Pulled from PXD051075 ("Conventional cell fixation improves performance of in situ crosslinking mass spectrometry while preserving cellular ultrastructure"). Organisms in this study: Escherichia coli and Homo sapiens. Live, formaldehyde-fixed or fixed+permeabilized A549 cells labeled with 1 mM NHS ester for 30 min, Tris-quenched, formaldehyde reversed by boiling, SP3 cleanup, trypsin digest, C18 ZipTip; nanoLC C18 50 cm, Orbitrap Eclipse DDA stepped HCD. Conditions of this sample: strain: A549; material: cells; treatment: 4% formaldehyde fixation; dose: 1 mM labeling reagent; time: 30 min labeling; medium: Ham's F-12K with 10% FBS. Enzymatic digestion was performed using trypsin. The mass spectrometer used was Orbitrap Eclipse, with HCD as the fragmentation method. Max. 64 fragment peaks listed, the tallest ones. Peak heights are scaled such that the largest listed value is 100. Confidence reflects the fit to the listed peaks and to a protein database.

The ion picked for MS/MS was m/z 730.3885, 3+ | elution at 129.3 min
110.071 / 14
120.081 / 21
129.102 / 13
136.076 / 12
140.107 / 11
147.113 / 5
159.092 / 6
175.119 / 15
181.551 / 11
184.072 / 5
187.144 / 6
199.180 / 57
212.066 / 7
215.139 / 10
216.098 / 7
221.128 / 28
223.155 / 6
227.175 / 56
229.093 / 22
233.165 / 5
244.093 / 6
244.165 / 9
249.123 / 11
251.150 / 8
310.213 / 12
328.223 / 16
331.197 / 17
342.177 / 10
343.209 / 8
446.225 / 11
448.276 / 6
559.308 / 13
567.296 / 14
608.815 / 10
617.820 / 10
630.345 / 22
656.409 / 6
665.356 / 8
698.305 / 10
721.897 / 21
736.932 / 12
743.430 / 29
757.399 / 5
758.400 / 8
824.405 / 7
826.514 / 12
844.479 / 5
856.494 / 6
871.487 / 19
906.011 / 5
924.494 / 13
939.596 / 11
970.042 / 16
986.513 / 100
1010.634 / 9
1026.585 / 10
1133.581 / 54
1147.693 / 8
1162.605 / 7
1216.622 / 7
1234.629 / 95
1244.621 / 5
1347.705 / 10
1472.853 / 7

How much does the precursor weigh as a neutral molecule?
Applying (m/z − 1.00728) × 3 yields 2188.144 Da.

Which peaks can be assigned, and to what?
175.12 y1 | 343.21 y3 | 656.41 y6 | 826.51 y8 | 939.60 y9 | 1010.63 y10 | 1147.69 y11 | 1472.85 y14 | 736.93 y14(2+) | 844.48 y16(2+) | 924.49 y17(2+) | 229.09 b2 | 342.18 b3 | 212.07 b2-NH3 | 110.07 immonium H

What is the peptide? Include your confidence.
NNIC(cam)SQPDLHAIGLSIIPAR, 0.99

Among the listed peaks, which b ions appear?
b2 and b3.

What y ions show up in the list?
y1, y3, y6, y8, y9, y10, y11, y14, y16 and y17.